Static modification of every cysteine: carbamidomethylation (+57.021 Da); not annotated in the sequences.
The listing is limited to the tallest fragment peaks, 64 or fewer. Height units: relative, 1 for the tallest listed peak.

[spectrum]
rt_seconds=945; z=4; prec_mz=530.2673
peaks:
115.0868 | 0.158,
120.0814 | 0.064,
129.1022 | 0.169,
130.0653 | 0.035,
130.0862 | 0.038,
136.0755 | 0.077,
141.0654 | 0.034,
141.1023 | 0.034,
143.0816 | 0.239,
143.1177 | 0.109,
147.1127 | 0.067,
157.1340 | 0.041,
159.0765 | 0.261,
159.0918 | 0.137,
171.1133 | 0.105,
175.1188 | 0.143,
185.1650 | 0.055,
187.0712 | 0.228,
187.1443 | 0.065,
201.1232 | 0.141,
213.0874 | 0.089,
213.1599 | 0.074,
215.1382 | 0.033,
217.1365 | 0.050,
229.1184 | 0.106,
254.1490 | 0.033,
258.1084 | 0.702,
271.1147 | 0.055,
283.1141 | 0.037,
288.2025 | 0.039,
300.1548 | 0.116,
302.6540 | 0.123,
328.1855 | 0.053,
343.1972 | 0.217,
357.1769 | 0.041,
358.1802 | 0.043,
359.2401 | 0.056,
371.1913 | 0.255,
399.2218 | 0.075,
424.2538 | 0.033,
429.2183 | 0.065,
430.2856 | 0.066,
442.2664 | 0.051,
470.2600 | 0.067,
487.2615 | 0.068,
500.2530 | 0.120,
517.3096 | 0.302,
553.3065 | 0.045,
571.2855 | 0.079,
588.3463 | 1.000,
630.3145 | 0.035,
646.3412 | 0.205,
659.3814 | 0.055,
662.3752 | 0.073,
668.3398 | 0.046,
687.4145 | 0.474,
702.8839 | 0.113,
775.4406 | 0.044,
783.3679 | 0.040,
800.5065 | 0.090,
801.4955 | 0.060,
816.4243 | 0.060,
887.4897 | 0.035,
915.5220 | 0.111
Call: APLM(+15.99)AAPDWEEKEM(+15.99)ALRK
Assignment confidence: 90%
Mods: oxidation on M4 and oxidation on M14; Formula: C92H148N24O29S2; Calculated mass: 2117.0285 Da; Mass error: +5.4 ppm; Intensity explained: 10%; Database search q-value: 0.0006; Protein: Uncharacterized protein (LOC100827723, I1IQE0); Protein positions: 155-172; Species: Brachypodium distachyon
Annotation: y1-18 129.1022; y1-17 130.0862; a2 141.1023; y1 147.1127; imm(W) 159.0918; b4 429.2183; b5 500.2530; b6 571.2855; b7 668.3398; b8 783.3679
Likely also present: AADLVASAAIR/2 at m/z 529.31, with b2 143.0816; y1 175.1188; b3 258.1084; y2 288.2025; y3 359.2401; b4 371.1913; b5 470.2600; y5 517.3096; y6 588.3463; y7 687.4145; y9 915.5220

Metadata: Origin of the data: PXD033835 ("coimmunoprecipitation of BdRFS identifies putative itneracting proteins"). The sample was obtained from Brachypodium distachyon. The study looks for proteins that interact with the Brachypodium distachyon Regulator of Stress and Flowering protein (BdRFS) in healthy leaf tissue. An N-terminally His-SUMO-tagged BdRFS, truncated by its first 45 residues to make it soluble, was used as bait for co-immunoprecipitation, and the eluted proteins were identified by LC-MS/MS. Experimental condition: material: leaf; health: healthy; extract: co-immunoprecipitation eluate, in-gel trypsin digest. Proteolysis: trypsin. Note that the data were acquired on Q Exactive HF with HCD fragmentation.